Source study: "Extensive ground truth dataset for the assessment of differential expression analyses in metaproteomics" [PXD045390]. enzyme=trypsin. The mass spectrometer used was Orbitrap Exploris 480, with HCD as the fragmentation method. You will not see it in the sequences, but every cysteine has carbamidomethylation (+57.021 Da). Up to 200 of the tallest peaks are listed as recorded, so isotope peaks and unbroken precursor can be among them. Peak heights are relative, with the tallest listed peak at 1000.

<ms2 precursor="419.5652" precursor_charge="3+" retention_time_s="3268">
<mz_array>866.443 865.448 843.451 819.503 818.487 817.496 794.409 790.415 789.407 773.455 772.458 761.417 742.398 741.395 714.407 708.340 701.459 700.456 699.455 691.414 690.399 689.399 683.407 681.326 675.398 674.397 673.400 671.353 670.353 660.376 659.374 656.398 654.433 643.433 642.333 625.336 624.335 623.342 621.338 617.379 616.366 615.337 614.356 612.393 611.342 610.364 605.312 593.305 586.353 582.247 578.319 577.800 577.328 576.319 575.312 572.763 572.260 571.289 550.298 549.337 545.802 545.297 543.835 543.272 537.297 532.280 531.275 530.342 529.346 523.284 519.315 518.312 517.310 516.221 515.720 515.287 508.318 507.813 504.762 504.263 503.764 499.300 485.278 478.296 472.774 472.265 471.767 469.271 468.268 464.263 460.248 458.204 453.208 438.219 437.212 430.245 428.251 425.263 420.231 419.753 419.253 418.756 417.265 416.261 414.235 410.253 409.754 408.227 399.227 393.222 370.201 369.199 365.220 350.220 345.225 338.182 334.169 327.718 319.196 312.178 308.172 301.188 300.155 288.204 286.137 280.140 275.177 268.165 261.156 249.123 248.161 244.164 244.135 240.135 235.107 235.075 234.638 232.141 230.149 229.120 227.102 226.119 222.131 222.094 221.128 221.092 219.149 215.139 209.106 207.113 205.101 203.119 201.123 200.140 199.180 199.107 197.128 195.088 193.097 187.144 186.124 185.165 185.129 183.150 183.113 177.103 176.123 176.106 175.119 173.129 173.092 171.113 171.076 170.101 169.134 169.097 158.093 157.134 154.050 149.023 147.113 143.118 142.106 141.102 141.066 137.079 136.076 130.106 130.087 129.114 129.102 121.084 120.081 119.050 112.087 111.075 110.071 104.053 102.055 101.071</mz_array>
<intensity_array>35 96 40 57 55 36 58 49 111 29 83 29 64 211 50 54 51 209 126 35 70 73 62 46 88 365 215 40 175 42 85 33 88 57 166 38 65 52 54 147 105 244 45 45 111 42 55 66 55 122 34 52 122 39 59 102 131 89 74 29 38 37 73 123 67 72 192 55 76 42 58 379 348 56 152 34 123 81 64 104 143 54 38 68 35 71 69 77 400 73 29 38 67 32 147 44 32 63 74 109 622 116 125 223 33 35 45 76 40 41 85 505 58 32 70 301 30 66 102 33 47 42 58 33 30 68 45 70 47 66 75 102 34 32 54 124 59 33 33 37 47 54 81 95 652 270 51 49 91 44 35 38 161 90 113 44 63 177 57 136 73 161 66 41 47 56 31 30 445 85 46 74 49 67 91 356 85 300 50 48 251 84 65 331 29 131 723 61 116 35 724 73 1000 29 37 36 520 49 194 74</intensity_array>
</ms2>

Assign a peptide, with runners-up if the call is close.
DKGIEVFVGHR [99%]

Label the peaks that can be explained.
120.081 imm F
110.071 imm H
369.199 y3
175.119 y1
468.268 y4
615.337 y5
102.055 imm E
543.272 b5
789.407 b7
370.201 y3 isotope
158.093 y1-NH3
469.271 y4 isotope
121.084 imm F isotope
624.335 b6-H2O
234.638 y4++
300.155 internal GIE
226.119 b2-H2O
714.407 y6
790.415 b7 isotope
227.102 b2-NH3
308.172 y5++
199.107 b4-NH3++
843.451 y7
625.336 b6-H2O isotope
112.087 imm R-NH3
111.075 imm H isotope
129.114 imm R
312.178 y2
414.235 b4
428.251 internal KGIE
176.123 y1 isotope
761.417 a7
Probably co-isolated: TFSM[Oxidation]IKPDATK, charge 3, m/z 418.88; its peaks: y1 147.113, y2 248.161, b2 249.123, y3 319.196, y5 531.275, y6 659.374, y7 772.458